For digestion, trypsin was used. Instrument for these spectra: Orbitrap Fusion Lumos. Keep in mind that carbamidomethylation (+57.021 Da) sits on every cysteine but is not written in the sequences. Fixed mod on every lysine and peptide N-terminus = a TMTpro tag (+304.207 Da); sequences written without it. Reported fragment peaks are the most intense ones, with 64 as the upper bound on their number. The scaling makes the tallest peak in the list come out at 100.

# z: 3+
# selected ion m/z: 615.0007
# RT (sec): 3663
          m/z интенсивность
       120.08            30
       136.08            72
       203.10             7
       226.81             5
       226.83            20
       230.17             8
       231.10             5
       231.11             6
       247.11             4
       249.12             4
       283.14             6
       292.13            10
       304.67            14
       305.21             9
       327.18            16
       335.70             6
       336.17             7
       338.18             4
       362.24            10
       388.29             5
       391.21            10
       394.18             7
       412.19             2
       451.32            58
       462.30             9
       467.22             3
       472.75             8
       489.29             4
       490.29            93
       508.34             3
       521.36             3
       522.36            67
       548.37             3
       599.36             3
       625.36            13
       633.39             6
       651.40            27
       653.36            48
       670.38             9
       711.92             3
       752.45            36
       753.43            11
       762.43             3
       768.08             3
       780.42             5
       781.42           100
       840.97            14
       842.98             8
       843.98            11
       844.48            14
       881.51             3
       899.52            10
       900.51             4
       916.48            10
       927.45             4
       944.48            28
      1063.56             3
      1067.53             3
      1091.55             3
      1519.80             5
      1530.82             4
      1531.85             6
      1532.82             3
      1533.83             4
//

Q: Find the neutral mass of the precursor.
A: It is 1841.980 Da, since (m/z − 1.00728) × 3 gives that value.

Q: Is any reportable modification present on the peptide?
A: Nope.

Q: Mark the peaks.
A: 451.32 = y1 +K | 522.36 = y2 +A | 651.40 = y3 +E | 752.45 = y4 +T | 899.52 = y5 +F | 362.24 = b1 +G | 490.29 = b2 +Q | 653.36 = b3 +Y | 781.42 = b4 +Q | 944.48 = b5 +Y | 1091.55 = b6 +F | 633.39 = y3-H2O | 881.51 = y5-H2O | 927.45 = b5-NH3 | 462.30 = a2 | 625.36 = a3 | 916.48 = a5 | 203.10 = internal TE-CO | 231.10 = internal TE | 231.11 = internal FT-H2O | 249.12 = internal FT | 292.13 = internal QY | 394.18 = internal YFT-H2O | 412.19 = internal YFT | 120.08 = imm. F | 136.08 = imm. Y | 305.21 = whole tag

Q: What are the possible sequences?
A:
#1 GQYQYFTEAK	0.99

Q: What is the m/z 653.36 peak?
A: m/z 653.36 = b3; the first 3 residues (GQY), charge 1+.

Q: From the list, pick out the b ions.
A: b1, b2, b3, b4, b5 and b6.